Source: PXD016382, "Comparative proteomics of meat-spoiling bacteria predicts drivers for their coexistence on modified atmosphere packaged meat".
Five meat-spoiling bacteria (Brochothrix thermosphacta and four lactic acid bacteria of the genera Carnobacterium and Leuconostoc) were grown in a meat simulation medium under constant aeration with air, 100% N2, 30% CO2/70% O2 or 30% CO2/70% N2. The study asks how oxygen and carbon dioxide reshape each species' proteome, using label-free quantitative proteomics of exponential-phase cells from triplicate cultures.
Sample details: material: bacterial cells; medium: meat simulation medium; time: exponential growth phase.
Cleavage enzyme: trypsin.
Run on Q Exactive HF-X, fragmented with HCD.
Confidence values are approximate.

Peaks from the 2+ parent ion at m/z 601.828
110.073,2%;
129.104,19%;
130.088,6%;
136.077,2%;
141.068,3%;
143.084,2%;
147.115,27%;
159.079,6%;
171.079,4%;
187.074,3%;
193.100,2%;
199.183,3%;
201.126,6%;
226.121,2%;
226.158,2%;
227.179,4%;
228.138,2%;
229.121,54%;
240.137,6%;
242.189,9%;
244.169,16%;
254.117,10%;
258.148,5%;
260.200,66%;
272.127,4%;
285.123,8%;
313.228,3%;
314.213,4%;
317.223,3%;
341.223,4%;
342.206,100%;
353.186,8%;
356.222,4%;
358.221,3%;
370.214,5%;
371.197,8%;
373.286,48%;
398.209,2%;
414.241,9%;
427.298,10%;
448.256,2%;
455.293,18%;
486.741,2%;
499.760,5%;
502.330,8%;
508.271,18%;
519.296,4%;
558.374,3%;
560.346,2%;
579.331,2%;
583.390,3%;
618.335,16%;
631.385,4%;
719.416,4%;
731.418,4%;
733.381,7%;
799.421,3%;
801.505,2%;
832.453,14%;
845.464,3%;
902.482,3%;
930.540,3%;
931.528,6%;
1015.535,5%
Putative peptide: [+27.9949]-DKVVDATEAVK, 45% / DK[+27.9949]VVDATEAVK, 30%
Localization is not certain.
Observed mass: 1201.641 Da
Labelled peaks (top candidate):
  129.104 y1-H2O
  130.088 y1-NH3
  147.115 y1
  254.117 b2-H2O
  272.127 b2
  317.223 y3
  353.186 b3-H2O
  371.197 b3
  733.381 y7
  832.453 y8
  931.528 y9